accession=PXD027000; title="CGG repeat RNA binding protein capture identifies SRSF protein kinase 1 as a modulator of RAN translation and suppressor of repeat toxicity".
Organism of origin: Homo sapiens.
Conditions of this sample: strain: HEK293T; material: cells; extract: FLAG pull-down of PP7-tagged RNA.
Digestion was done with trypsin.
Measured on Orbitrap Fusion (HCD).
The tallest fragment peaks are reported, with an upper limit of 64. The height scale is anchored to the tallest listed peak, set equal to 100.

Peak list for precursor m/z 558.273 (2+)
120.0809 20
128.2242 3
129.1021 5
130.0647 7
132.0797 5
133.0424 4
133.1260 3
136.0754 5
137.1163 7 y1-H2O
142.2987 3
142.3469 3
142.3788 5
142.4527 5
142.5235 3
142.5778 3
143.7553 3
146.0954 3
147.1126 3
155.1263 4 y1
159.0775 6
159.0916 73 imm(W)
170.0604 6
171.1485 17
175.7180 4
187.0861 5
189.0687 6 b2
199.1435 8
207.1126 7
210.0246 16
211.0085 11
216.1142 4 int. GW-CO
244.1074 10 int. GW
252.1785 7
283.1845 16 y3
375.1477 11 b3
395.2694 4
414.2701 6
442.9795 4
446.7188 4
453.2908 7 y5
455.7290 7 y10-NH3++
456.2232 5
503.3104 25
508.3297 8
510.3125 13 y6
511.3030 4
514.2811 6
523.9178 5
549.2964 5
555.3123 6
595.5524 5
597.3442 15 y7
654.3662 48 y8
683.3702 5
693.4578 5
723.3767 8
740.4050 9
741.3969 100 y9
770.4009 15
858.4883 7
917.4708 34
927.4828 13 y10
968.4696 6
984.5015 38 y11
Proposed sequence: MGWSGSGGLGAK(+8) (0.99)
Mods: a heavy SILAC label on K12; Chemical formula: C41[13C]6H74N12[15N]2O15S; Calculated mass: 1114.5321 Da; Explained intensity: 52%; Protein match: Calcium homeostasis endoplasmic reticulum protein (CHERP, Q8IWX8); Residues: 852-863; Organism: Homo sapiens; Order not fixed by the main ion series: G8-L9, G10-A11